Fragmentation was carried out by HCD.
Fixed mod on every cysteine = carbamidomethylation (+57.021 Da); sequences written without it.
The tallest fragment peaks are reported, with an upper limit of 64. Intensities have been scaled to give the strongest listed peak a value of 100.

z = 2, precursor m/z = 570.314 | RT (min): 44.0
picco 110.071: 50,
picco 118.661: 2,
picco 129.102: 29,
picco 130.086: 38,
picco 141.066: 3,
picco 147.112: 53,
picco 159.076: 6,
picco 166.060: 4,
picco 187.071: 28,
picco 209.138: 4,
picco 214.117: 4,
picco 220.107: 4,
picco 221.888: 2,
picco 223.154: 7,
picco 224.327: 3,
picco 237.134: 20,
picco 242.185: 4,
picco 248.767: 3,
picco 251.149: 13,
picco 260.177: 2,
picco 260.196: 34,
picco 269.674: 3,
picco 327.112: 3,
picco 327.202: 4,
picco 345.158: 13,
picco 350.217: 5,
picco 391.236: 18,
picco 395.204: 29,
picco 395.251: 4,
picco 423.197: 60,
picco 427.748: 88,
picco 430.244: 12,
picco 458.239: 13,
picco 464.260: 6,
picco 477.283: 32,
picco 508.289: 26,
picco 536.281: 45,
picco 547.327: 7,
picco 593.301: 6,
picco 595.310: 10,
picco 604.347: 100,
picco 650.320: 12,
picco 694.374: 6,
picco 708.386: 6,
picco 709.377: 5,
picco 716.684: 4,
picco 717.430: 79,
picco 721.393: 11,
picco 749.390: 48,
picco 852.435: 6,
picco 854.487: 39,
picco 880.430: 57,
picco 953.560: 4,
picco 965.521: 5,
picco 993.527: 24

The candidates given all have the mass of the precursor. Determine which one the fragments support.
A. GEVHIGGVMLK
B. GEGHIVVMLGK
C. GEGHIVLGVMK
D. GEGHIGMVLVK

A
Matched ions (b and y): 17 for A, 7 for B, 7 for C and 5 for D.

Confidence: 0.99
Assignments: 110.071 = imm. H, 129.102 = y1-18, 130.086 = y1-17, 147.112 = y1, 159.076 = a2, 187.071 = b2, 209.138 = internal VH-28, 214.117 = internal GGV, 223.154 = internal HI-28, 237.134 = internal VH, 242.185 = y2-18, 251.149 = internal HI, 260.196 = y2, 327.202 = internal IGGV, 345.158 = internal GGVM, 350.217 = internal VHI, 391.236 = y3, 395.204 = a4, 423.197 = b4, 427.748 = y8^2+, 477.283 = y9^2+, 508.289 = a5, 536.281 = b5, 547.327 = y5, 593.301 = b6, 604.347 = y6, 650.320 = b7, 717.430 = y7, 721.393 = a8, 749.390 = b8, 852.435 = a9, 854.487 = y8, 880.430 = b9, 953.560 = y9